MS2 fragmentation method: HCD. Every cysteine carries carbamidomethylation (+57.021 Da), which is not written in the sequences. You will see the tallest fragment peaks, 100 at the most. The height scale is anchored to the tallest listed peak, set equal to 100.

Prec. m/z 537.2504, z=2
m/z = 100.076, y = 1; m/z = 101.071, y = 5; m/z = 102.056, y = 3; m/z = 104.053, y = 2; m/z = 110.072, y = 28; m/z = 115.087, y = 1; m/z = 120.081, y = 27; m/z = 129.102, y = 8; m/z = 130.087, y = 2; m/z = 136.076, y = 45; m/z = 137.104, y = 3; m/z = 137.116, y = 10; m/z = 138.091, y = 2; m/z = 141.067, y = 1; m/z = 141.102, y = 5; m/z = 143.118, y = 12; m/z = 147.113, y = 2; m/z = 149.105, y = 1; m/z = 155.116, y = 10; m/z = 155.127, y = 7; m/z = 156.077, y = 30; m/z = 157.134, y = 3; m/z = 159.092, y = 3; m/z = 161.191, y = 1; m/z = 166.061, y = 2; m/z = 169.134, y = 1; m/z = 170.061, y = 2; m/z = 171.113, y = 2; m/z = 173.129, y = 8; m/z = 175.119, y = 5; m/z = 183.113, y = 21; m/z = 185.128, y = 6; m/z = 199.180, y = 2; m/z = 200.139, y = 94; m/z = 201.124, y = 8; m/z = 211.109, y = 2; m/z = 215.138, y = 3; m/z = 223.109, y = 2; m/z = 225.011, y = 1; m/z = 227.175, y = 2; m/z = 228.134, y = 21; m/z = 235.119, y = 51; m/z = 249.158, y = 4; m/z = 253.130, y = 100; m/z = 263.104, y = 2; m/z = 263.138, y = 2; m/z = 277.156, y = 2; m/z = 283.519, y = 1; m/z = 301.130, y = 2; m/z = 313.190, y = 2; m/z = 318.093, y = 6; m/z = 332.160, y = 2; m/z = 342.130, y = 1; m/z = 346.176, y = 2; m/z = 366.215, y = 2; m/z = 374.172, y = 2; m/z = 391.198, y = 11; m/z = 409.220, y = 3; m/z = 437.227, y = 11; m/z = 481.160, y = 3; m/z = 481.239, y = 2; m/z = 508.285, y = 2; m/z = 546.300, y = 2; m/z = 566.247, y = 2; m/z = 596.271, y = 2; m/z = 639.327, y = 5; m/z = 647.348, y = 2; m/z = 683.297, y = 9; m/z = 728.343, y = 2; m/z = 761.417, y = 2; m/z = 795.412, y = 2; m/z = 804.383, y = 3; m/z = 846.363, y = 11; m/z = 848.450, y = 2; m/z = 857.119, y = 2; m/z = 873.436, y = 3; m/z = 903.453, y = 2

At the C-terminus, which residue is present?
Histidine, symbol H.

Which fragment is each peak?
253.13 is y2 | 200.14 is a2 | 235.12 is y2-H2O | 136.08 is imm(Y) | 156.08 is y1 | 110.07 is imm(H) | 228.13 is b2 | 391.20 is b3 | 846.36 is y7 | 683.30 is y6 | 318.09 is int(SDD) | 249.16 is int(LY-CO) | 481.16 is int(YSDD) | 596.27 is y5 | 366.22 is y3 | 481.24 is y4 | 211.11 is b2-NH3 | 277.16 is int(LY) | 374.17 is b3-NH3

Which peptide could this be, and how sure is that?
- NLYSDDIPH: 0.99

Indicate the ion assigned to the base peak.
The peak at m/z 253.130 is y2: the last 2 residues (PH), charge 1+.

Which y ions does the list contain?
y1, y2, y3, y4, y5, y6 and y7.

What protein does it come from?
Eukaryotic translation initiation factor 3 subunit E (EIF3E, P60228), residues 60 to 68.

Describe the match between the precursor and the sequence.
theoretical_mz=537.2485; error=+3.5 ppm.